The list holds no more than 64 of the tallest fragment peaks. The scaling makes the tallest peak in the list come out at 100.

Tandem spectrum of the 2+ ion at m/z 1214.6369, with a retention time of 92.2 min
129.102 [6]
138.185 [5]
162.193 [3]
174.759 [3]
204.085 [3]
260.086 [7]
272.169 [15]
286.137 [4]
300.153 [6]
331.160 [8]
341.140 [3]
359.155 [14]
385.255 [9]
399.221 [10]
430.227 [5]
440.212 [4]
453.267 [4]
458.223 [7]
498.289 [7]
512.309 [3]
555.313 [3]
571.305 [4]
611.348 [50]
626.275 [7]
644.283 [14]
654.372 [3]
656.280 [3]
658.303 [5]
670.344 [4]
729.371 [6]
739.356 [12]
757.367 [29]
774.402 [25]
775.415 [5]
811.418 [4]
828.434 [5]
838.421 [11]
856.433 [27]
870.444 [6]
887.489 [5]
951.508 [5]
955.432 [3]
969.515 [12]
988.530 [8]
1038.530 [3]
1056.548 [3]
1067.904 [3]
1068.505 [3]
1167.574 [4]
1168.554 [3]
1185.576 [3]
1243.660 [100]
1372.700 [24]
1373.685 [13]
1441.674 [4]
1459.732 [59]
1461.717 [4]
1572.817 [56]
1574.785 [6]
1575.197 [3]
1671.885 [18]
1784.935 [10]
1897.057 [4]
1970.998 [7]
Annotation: {"y2 +PR": 272.17, "y3 +L": 385.26, "y5 +PE": 611.35, "y6 +Y": 774.40, "y7 +I": 887.49, "y8 +T": 988.53, "y11 +PSA": 1243.66, "y12 +E": 1372.70, "y13 +S": 1459.73, "y14 +L": 1572.82, "y15 +V": 1671.89, "b3 +SDG": 260.09, "b4 +V": 359.16, "b5 +V": 458.22, "b7 +GE": 644.28, "b8 +L": 757.37, "b9 +V": 856.43, "b10 +L": 969.52, "b11 +S": 1056.55, "b4-H2O": 341.14, "b5-H2O": 440.21, "b7-H2O": 626.28, "b8-H2O": 739.36, "b9-H2O": 838.42, "b10-H2O": 951.51, "b11-H2O": 1038.53, "b12-H2O": 1167.57, "a4": 331.16, "a5": 430.23, "a8": 729.37, "int(VGE)": 286.14, "int(GEL)": 300.15, "int(VGEL)": 399.22}
Candidates, best first:
- SDGVVGELVLSEPSATIYPELPR	confident, 99%
PTMs: none | Calculated monoisotopic mass: 2427.2533 Da | Precursor mass error: +2.4 ppm | Explained intensity: 80% | Bond coverage: 15 of 22 | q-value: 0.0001 | Protein: Ig-like domain-containing protein (MARPO_0023s0068, A0A2R6XCJ3) | Residues: 1529-1551 | Species: Marchantia polymorpha | Neutral mass: 2427.259 Da

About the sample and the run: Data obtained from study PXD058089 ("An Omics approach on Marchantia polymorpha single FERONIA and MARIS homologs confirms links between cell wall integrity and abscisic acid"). The sample comes from Marchantia polymorpha. Sample details: run type: fraction series; material: thallus with rhizoids; pooled conditions: Tak-1, Tak-2, Mpfer-1, Mpmri-1; extract: strong cation exchange fractionation; fraction: SCX fraction 6. Proteolytic enzyme: trypsin. Fragmentation by HCD; spectra measured on Q Exactive Plus.